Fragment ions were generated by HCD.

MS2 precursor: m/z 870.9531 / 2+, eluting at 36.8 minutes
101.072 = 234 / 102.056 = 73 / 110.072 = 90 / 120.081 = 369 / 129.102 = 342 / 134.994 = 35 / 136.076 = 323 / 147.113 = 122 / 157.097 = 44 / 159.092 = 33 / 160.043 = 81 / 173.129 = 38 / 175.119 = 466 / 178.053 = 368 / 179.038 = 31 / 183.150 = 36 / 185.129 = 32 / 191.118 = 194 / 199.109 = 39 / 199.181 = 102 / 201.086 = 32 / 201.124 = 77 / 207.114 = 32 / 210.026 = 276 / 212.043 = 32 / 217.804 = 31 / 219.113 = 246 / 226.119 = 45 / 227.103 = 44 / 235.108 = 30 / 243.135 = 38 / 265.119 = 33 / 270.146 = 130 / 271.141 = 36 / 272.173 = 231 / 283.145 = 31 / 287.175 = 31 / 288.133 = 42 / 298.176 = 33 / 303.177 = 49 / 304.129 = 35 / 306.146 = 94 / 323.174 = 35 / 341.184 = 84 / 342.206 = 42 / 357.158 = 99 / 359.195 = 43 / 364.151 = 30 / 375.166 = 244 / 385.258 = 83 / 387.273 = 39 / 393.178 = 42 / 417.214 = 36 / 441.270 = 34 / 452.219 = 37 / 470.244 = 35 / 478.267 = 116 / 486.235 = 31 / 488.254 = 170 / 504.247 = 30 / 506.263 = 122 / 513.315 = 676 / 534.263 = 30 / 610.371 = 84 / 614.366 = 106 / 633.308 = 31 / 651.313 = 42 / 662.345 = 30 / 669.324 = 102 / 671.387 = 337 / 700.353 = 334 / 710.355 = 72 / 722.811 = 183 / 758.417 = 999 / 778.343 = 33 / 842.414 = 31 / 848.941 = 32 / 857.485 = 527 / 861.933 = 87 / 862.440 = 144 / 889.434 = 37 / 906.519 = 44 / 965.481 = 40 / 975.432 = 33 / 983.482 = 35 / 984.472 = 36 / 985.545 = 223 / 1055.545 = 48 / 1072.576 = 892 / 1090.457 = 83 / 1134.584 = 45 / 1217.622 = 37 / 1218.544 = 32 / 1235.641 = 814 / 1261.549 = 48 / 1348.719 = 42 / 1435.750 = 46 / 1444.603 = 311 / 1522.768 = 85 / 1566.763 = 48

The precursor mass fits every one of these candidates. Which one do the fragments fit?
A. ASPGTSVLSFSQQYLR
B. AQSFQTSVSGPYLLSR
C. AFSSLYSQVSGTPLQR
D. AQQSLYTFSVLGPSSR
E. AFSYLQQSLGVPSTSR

Answer: C, AFSSLYSQVSGTPLQR.

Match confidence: 99%
Fragment annotation:
101.072: Q immonium
120.081: F immonium
136.076: Y immonium
173.129: internal-SL-CO
175.119: y_1
191.118: a_2
199.109: internal-TP
201.124: internal-SL
207.114: internal-FS-CO
219.113: b_2
235.108: internal-FS
288.133: b_3-H2O
303.177: y_2
306.146: b_3
375.166: b_4-H2O
393.178: b_4
478.267: a_5
488.254: b_5-H2O
506.263: b_5
513.315: y_4
614.366: y_5
651.313: b_6-H2O
669.324: b_6
671.387: y_6
758.417: y_7
857.485: y_8
862.440: prec-NH3++
965.481: b_9-H2O
983.482: b_9
985.545: y_9
1055.545: y_10-NH3
1072.576: y_10
1217.622: y_11-H2O
1235.641: y_11
1348.719: y_12
1435.750: y_13
1522.768: y_14
1566.763: b_15